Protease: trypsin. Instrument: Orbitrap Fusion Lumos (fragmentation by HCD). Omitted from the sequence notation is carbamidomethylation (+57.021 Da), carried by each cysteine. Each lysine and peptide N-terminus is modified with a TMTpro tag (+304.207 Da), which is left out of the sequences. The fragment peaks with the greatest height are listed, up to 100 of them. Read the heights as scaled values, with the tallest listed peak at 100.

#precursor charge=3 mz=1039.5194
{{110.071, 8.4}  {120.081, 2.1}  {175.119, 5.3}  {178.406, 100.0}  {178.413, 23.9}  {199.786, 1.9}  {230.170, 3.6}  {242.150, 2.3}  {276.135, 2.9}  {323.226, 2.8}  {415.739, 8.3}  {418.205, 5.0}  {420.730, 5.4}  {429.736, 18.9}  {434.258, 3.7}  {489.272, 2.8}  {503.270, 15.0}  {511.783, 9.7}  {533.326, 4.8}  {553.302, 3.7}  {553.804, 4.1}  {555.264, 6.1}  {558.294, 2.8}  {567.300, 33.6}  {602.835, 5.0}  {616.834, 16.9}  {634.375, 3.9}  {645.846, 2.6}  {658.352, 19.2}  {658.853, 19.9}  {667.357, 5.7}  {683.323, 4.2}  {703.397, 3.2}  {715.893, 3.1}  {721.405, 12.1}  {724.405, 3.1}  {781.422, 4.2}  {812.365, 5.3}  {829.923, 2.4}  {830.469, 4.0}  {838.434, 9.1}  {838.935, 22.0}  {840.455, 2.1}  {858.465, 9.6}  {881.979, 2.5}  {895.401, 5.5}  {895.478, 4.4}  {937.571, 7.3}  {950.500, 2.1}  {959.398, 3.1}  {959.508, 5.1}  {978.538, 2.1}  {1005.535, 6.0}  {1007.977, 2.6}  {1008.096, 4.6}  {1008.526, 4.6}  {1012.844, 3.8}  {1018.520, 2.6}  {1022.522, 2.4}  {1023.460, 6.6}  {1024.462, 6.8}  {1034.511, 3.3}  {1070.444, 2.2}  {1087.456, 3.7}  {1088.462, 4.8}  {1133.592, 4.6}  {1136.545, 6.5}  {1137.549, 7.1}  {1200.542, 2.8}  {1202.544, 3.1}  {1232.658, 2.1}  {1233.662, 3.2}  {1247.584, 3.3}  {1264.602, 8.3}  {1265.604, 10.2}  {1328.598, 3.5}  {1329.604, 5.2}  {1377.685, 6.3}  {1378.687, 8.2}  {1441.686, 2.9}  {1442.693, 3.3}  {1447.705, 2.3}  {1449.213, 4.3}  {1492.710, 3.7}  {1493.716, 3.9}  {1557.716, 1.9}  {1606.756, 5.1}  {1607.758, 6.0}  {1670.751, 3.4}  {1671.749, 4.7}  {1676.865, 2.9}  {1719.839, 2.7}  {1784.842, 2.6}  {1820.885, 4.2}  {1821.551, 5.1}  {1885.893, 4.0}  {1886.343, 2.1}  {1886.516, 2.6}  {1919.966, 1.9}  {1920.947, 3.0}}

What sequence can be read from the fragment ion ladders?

Neutral precursor mass: 3115.536 Da, from m/z 1039.5194 at charge 3+.

For the y series, read from the C-terminus and start from water plus a proton (19.018):
y1 175.119: +156.101 = R
y3 418.205: +243.086 = tentatively D + Q, or E + N, or G + W, order unknown
y4 555.264: +137.059 = H
y5 683.323: +128.059 = Q
y6 812.365: +129.042 = E
y7 959.398: +147.033 = M(+15.99)
y8 1087.456: +128.058 = Q
y9 1200.542: +113.086 = L/I
y10 1328.598: +128.056 = Q
y11 1441.686: +113.088 = L/I
y13 1670.751: +229.065 = tentatively D + N, order unknown
From the final y ion to the full peptide (MH+): 1445.79 = residues left unassigned

b series, N-terminal residue first, counted from a proton (1.007):
b1 434.258: +433.251 = E with the terminal +304.21
b2 533.326: +99.068 = V
b3 634.375: +101.049 = T
b4 721.405: +87.030 = S
b5 858.465: +137.060 = H
b6 1005.535: +147.070 = F
b7 1133.592: +128.057 = Q
b8 1232.658: +99.066 = V

Given the precursor mass, the b ion at 1232.658 and the y ion at 1670.751 break bonds that are 214.14 apart: tentatively L/I + T, order unknown

What the steps support is EVTSHFQV<gap 214.14><gap 229.065>LQLQM[Oxidation]EQH<gap 243.086>R; they leave the rest open. Any L could be I.

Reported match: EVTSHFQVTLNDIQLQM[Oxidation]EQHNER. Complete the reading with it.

TL accounts for the 214.14 gap (calc. 214.132).
ND accounts for the 229.065 gap (calc. 229.070).
NE accounts for the 243.086 gap (calc. 243.086).
The peptide's calculated mass is 3115.532 Da.

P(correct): 0.99
Peak labels: {"y1+": 175.119, "y3+": 418.205, "y4+": 555.264, "y5+": 683.323, "y6+": 812.365, "y7+": 959.398, "y8+": 1087.456, "y9+": 1200.542, "y10+": 1328.598, "y11+": 1441.686, "y13+": 1670.751, "b1+": 434.258, "b2+": 533.326, "b3+": 634.375, "b4+": 721.405, "b5+": 858.465, "b5++": 429.736, "b6+": 1005.535, "b6++": 503.270, "b7+": 1133.592, "b7++": 567.300, "b8+": 1232.658, "b8++": 616.834, "b9++": 667.357, "b12++": 838.434, "y7-CH4SO+": 895.401, "y8-CH4SO+": 1023.460, "y9-CH4SO+": 1136.545, "y10-CH4SO+": 1264.602, "y11-CH4SO+": 1377.685, "y12-CH4SO+": 1492.710, "y13-CH4SO+": 1606.756, "y14-CH4SO+": 1719.839, "y15-CH4SO+": 1820.885, "y16-CH4SO+": 1919.966, "b4-H2O+": 703.397, "b5-H2O+": 840.455, "b5-H2O++": 420.730, "b7-H2O++": 558.294, "b9-H2O++": 658.352, "b12-NH3++": 829.923, "b14-NH3++": 950.500, "a5+": 830.469, "imm H": 110.071, "imm F": 120.081, "b9-H2O++ M+1": 658.853, "y8-CH4SO+ M+1": 1024.462, "y8+ M+1": 1088.462, "y9-CH4SO+ M+1": 1137.549, "y10-CH4SO+ M+1": 1265.604, "y10+ M+1": 1329.604, "y11-CH4SO+ M+1": 1378.687, "y11+ M+1": 1442.693, "y12-CH4SO+ M+1": 1493.716, "y13-CH4SO+ M+1": 1607.758, "y13+ M+1": 1671.749}